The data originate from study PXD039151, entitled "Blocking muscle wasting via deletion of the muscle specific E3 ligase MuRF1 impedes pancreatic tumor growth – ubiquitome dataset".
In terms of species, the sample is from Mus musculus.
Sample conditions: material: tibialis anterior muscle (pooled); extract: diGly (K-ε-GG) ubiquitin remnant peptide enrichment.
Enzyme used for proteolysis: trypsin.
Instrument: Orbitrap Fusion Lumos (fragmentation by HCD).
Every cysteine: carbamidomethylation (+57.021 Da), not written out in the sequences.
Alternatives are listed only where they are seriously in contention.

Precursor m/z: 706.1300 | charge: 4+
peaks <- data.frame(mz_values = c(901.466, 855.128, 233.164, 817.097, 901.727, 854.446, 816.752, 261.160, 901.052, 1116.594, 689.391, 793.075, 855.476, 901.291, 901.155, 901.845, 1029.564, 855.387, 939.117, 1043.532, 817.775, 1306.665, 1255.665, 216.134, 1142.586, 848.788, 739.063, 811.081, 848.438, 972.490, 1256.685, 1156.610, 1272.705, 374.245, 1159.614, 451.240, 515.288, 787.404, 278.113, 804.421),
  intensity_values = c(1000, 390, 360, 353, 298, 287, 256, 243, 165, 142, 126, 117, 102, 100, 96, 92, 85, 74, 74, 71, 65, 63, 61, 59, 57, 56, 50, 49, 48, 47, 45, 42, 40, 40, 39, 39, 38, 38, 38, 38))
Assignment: LFIAYQGRPTPTAVW[+3.9949]SKPDSNLSIR, probability 0.40 / anything else, probability 0.60
Measured neutral mass: 2820.491 Da
Identified fragments:
216.134	internal SK
233.164	a2+
261.160	b2+
278.113	internal W[+3.9949]S
374.245	b3+
451.240	y8++
515.288	y9++
689.391	y6+
787.404	y7-NH3+
793.075	y21+++
804.421	y7+
816.752	y22+++
854.446	y23+++
901.466	y8+
1029.564	y9+
1116.594	y10+
1306.665	y11+